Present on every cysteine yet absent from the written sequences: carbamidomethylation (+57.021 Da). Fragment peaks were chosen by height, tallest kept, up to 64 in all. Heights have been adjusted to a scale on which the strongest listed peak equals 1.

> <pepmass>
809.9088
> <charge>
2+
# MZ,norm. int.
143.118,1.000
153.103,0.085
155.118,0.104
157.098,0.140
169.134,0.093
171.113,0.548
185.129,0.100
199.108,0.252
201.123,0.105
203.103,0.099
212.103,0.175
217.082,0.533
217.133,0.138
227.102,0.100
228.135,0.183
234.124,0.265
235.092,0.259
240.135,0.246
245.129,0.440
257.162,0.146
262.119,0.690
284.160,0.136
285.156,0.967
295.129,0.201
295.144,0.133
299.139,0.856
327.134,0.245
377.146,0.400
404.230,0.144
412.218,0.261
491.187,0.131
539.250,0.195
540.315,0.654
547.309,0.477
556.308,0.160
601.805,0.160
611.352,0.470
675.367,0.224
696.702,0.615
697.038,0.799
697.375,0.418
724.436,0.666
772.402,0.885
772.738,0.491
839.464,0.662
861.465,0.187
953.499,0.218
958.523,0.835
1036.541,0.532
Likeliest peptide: GINFDNPSVQKALDT, probability 99%
Molecular formula: C70H111N19O25 | Theoretical neutral mass: 1617.7999 Da | Explained intensity: 41% | Bonds covered: 7 of 14 | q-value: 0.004 | Source protein: Nuclear receptor coactivator 5 (Ncoa5, Q91W39) | Species: Mus musculus | Neutral mass: 1617.803 Da
Peak identities: a2 143.118 | b2-H2O 153.103 | b2 171.113 | y2-H2O 217.082 | y2 235.092 | a3 257.162 | internal-PSV 284.160 | b3 285.156 | internal-NFD 377.146 | internal-PSVQ 412.218 | internal-NFDN 491.187 | internal-PSVQK 540.315 | y5 547.309 | internal-PSVQKA 611.352 | y6 675.367 | y8 861.465 | y9 958.523

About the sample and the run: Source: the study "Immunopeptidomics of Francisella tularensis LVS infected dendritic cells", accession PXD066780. Measurement was carried out with no protease digestion. Instrument used: Q Exactive.